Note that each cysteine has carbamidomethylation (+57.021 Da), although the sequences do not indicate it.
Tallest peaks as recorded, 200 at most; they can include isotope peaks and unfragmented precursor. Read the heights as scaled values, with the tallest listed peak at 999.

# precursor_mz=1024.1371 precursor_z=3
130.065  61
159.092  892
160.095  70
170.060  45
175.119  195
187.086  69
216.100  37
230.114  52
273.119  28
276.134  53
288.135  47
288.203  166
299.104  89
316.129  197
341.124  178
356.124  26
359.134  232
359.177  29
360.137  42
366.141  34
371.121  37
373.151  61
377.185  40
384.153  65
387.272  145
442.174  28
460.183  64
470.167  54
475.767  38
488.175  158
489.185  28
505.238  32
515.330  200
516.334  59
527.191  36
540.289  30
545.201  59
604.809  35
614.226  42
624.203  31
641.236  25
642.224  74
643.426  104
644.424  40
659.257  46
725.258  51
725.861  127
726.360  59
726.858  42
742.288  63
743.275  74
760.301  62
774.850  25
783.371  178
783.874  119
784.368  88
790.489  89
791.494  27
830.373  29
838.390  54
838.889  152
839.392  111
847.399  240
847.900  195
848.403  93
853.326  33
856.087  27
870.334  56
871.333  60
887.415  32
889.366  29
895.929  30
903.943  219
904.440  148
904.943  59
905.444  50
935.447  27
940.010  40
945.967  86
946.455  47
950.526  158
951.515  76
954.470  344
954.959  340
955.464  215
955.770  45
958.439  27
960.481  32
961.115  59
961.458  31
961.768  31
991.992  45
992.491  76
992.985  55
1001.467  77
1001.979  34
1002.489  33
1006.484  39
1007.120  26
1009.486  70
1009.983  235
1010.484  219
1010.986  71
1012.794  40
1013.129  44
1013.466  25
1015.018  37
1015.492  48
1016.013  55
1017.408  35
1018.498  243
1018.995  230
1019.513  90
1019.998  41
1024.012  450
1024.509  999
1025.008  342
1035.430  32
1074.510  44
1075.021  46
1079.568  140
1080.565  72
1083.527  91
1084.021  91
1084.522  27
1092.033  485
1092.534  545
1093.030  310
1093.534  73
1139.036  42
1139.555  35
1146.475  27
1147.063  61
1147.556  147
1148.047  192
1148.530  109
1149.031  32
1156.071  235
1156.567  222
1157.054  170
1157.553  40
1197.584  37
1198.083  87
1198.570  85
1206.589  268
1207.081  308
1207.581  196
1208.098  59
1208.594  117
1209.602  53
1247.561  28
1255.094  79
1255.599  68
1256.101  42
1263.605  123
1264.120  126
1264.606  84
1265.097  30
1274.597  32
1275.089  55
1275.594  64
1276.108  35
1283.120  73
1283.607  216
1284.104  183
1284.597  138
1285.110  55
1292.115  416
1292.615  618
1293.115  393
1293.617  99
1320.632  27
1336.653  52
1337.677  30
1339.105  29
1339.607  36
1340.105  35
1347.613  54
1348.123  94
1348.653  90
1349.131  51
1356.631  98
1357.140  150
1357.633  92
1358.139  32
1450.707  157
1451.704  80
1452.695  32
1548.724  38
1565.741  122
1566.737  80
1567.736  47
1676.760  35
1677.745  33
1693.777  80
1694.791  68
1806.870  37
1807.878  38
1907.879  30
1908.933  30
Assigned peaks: 175.119 y1, 288.203 y2, 387.272 y3, 515.330 y4, 643.426 y5, 790.489 y6, 950.526 y7, 475.767 y7^2, 1079.568 y8, 540.289 y8^2, 604.809 y9^2, 1336.653 y10, 1450.707 y11, 725.861 y11^2, 1565.741 y12, 783.371 y12^2, 1693.777 y13, 847.399 y13^2, 1806.870 y14, 903.943 y14^2, 954.470 y15^2, 1018.498 y16^2, 1092.033 y17^2, 1156.071 y18^2, 1206.589 y19^2, 1263.605 y20^2, 1292.115 y21^2, 1356.631 y22^2, 359.134 b3, 488.175 b4, 545.201 b5, 1035.430 b9, 1548.724 y12-NH3, 774.850 y12-NH3^2, 1676.760 y13-NH3, 838.390 y13-H2O^2, 838.889 y13-NH3^2, 945.967 y15-NH3^2, 1009.486 y16-H2O^2, 1009.983 y16-NH3^2, 1083.527 y17-NH3^2, 1147.063 y18-H2O^2, 1147.556 y18-NH3^2, 1197.584 y19-H2O^2, 1198.083 y19-NH3^2, 1255.094 y20-NH3^2, 1283.120 y21-H2O^2, 1283.607 y21-NH3^2, 341.124 b3-H2O, 470.167 b4-H2O, 527.191 b5-H2O, 641.236 b6-H2O, 642.224 b6-NH3, 742.288 b7-H2O, 870.334 b8-H2O, 871.333 b8-NH3, 1017.408 b9-H2O, 460.183 a4, 216.100 int(NT), 230.114 int(TQ), 273.119 int(GNT), 276.134 int(QF), 288.135 int(WE-CO), 316.129 int(WE), 373.151 int(WEG), 377.185 int(TQF), 505.238 int(TQFQ), 159.092 imm W, 160.095 imm W isotope, 360.137 b3 isotope, 516.334 y4 isotope, 644.424 y5 isotope, 726.360 y11^2 isotope, 726.858 y11^2 2nd isotope, 783.874 y12^2 isotope, 791.494 y6 isotope, 839.392 y13-NH3^2 isotope, 847.900 y13^2 isotope, 848.403 y13^2 2nd isotope, 904.440 y14^2 isotope, 904.943 y14^2 2nd isotope, 905.444 y14^2 3rd isotope, 1010.484 y16-NH3^2 isotope, 1010.986 y16-NH3^2 2nd isotope, 1018.995 y16^2 isotope, 1080.565 y8 isotope, 1084.021 y17-NH3^2 isotope, 1084.522 y17-NH3^2 2nd isotope, 1092.534 y17^2 isotope, 1093.030 y17^2 2nd isotope, 1093.534 y17^2 3rd isotope, 1156.567 y18^2 isotope, 1207.081 y19^2 isotope, 1207.581 y19^2 2nd isotope, 1255.599 y20-NH3^2 isotope, 1256.101 y20-NH3^2 2nd isotope, 1284.104 y21-NH3^2 isotope, 1284.597 y21-NH3^2 2nd isotope, 1292.615 y21^2 isotope, 1293.115 y21^2 2nd isotope, 1293.617 y21^2 3rd isotope, 1357.140 y22^2 isotope, 1357.633 y22^2 2nd isotope, 1358.139 y22^2 3rd isotope, 1451.704 y11 isotope, 1452.695 y11 2nd isotope, 1566.737 y12 isotope, 1567.736 y12 2nd isotope, 1694.791 y13 isotope, 1807.878 y14 isotope
Likeliest peptide: GDWEGNTQFQTLQDNQEECFKQVIR, probability 99%
Monoisotopic mass: 3069.3887 Da
Order taken from the database: G1-W3

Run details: Sample conditions: run type: standard. Fragmentation mode: HCD. Sample: chemically synthesised peptides.